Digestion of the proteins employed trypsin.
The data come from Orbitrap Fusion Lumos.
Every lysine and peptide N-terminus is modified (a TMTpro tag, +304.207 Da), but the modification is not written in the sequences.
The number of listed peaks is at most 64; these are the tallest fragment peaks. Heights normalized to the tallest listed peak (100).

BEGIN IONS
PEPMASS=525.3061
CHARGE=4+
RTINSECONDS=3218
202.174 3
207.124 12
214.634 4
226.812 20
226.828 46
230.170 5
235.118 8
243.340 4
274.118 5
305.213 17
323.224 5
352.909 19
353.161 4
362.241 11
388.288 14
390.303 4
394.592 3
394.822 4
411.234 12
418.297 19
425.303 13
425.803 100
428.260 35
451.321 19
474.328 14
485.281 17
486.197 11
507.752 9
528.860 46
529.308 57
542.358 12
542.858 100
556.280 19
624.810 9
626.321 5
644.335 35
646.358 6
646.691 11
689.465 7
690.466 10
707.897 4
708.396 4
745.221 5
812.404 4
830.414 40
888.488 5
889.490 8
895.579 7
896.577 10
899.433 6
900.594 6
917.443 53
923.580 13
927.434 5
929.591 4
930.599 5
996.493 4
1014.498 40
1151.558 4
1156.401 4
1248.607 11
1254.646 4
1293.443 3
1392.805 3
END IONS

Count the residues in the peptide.
It has 13 residues.

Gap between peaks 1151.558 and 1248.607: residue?
It works out to 97.049, which fits proline (P) (residue mass 97.053).

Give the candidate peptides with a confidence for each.
IKPHPSWDTPVGR - 0.99

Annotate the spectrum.
428.26 → y4
214.63 → y4++
529.31 → y5
644.34 → y6
830.41 → y7
917.44 → y8
1014.50 → y9
507.75 → y9++
1151.56 → y10
1248.61 → y11
624.81 → y11++
418.30 → b1
425.80 → b2++
474.33 → b3++
542.86 → b4++
362.24 → b4+++
394.59 → b5+++
411.23 → y4-NH3
626.32 → y6-H2O
812.40 → y7-H2O
899.43 → y8-H2O
996.49 → y9-H2O
390.30 → a1
207.12 → int(PH-CO)
235.12 → int(PH)
274.12 → int(SW)
486.20 → int(PSWD)
305.21 → intact tag

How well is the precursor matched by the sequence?
The mass error is -1.3 ppm, as the calculated m/z is 525.3068.

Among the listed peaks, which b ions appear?
b1, b2, b3, b4 and b5.